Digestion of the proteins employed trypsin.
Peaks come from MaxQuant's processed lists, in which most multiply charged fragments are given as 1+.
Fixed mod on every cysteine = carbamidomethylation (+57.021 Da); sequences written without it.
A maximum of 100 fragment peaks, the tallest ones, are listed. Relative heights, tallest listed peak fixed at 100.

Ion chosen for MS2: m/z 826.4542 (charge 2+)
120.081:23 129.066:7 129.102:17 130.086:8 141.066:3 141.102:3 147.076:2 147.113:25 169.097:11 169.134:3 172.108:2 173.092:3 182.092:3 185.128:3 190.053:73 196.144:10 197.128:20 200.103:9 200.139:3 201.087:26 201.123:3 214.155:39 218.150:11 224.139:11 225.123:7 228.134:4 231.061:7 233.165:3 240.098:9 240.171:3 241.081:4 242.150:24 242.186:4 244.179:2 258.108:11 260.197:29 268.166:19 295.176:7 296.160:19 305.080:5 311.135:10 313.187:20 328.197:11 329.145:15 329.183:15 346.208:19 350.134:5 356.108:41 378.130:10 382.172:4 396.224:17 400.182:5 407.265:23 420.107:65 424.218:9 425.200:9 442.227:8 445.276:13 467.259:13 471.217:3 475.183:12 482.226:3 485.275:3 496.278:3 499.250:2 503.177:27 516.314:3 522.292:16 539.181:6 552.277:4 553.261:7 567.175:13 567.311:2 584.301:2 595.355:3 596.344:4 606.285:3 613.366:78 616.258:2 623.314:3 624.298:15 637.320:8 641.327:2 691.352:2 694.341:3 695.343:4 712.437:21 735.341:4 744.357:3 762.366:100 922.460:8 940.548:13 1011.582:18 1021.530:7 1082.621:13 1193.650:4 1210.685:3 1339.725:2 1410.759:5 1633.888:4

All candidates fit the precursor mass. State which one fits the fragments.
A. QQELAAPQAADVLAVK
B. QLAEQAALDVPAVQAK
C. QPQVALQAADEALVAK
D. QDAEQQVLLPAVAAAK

Choice B, QLAEQAALDVPAVQAK. A count of matched b and y ions gives 5 for A, 17 for B, 2 for C and 2 for D.

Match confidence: high
Annotation: y6 (613.366) | a2 (214.155) | y1 (147.113) | b2 (242.150) | y7 (712.437) | b3 (313.187) | y3 (346.208) | b3-NH3 (296.160) | int(VPA) (268.166) | y10 (1011.582) | int(PAVQ) (396.224) | y1-H2O (129.102) | y3-NH3 (329.183) | b6-NH3 (624.298) | int(AEQ) (329.145) | y9 (940.548) | int(PAVQA) (467.259) | y4 (445.276) | y11 (1082.621) | b2-H2O (224.139) | y2 (218.150) | y3-H2O (328.197) | int(AEQ-H2O) (311.135) | b4-NH3 (425.200) | b4-H2O (424.218) | y1-NH3 (130.086) | b9-H2O (922.460) | b4 (442.227) | b10-H2O (1021.530) | b3-H2O (295.176) | b5-NH3 (553.261) | b2-NH3 (225.123) | int(AEQA) (400.182) | y14 (1410.759) | b5-H2O (552.277) | y12-NH3 (1193.650) | y6-NH3 (596.344) | y2-NH3 (201.123) | y5 (516.314) | b6-H2O (623.314) | y12 (1210.685) | y2-H2O (200.139) | y13 (1339.725) | b6 (641.327)